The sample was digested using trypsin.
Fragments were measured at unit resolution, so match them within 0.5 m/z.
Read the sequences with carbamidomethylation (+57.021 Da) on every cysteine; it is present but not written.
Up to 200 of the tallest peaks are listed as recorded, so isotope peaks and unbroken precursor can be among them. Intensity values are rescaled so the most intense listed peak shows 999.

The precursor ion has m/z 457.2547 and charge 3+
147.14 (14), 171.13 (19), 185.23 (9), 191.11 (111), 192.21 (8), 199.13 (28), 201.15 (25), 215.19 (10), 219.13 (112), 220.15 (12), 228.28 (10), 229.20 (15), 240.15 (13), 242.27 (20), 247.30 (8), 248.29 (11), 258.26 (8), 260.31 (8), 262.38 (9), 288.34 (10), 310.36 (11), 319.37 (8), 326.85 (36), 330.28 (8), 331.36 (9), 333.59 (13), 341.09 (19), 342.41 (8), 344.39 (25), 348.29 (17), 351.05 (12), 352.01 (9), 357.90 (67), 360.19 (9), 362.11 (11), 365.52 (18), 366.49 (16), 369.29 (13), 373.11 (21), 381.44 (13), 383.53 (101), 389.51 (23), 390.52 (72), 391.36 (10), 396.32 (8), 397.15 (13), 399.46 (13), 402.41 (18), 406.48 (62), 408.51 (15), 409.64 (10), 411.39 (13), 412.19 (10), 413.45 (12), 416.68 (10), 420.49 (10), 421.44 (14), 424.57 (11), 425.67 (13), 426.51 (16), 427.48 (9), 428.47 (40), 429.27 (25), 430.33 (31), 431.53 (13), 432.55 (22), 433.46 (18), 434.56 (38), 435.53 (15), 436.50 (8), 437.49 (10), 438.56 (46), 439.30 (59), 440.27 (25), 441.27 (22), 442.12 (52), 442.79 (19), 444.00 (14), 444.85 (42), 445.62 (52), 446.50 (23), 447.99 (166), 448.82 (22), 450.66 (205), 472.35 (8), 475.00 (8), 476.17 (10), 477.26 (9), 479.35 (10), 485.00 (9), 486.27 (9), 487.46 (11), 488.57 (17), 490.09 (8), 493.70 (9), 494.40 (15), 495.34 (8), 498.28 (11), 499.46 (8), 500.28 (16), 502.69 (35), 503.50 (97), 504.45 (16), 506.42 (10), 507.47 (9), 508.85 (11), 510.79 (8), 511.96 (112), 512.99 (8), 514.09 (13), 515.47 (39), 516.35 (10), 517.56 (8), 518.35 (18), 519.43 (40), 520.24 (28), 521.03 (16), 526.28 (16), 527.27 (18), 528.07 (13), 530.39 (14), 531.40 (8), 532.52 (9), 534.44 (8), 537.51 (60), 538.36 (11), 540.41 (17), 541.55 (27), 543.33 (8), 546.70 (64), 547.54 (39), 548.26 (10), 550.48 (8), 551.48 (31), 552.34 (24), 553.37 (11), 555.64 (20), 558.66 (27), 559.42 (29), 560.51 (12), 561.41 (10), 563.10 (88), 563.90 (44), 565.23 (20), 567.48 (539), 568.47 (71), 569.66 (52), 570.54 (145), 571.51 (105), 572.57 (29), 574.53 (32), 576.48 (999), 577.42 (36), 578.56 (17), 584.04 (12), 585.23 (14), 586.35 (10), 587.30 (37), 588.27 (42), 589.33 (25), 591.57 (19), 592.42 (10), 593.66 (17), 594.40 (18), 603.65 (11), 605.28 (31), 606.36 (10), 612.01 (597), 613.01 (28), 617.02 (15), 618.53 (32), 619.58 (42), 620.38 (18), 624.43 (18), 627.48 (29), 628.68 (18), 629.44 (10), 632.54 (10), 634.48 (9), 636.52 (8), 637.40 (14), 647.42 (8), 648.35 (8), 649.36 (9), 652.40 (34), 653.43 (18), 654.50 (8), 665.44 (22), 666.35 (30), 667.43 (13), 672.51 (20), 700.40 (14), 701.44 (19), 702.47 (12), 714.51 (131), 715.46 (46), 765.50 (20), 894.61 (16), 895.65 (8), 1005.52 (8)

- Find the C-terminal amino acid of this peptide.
  Lysine, written K.

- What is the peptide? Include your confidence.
  FAEQEIHLAAIK
Confidence: confident

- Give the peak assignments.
  191.11 a2; 219.13 b2; 326.85 y6²⁺; 383.53 y7²⁺; 447.99 y8²⁺; 511.96 y9²⁺; 515.47 y5; 516.35 y5+i; 567.48 y10-H2O²⁺; 576.48 y10²⁺; 588.27 b5-NH3; 605.28 b5; 606.36 b5+i; 612.01 y11²⁺; 652.40 y6; 653.43 y6+i